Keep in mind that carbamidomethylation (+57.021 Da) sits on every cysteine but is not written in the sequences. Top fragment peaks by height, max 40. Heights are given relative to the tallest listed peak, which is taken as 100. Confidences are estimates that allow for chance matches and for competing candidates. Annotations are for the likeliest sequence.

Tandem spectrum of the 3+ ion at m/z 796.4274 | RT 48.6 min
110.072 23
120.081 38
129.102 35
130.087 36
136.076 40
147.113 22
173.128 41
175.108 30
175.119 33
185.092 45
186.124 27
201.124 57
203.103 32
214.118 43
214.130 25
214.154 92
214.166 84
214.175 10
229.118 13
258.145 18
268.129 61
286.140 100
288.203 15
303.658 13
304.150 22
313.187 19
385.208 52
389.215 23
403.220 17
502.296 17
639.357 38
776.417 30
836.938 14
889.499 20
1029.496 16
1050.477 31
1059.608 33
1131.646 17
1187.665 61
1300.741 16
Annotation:
147.113	y1
389.215	y3
639.357	y5
776.417	y6
889.499	y7
1059.608	y9
1187.665	y11
1300.741	y12
836.938	y16^2
203.103	b2
304.150	b3
403.220	b4
129.102	y1-H2O
130.087	y1-NH3
258.145	y2-NH3
185.092	b2-H2O
286.140	b3-H2O
385.208	b4-H2O
175.108	a2
173.128	TV-CO internal
186.124	VN-CO internal
201.124	TV internal
214.118	VN internal
229.118	VE internal
313.187	VVN internal
110.072	H immonium
Call: TTTVVNVEGDALGAGILHHLNQK (very strong, 99%)
Mods: none | Elemental formula: C103H171N31O34 | Theoretical neutral mass: 2386.2605 Da | Precursor error: -0.0 ppm | From protein: Neutral amino acid transporter A (SLC1A4, P43007) | Residues: 458-480 | Observed mass: 2386.260 Da | Residues the ladder does not order: V5-V7, E8-A11, G13-A14, G15-I16, H19-L20, N21-Q22

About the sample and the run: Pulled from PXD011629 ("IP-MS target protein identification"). Conditions of this sample: material: SDS-PAGE gel band of immunoprecipitate; treatment: immunoprecipitation with monoclonal antibody; extract: antibody pull-down, in-gel digest. Enzymatic digestion was performed using trypsin. Fragmentation was carried out by HCD.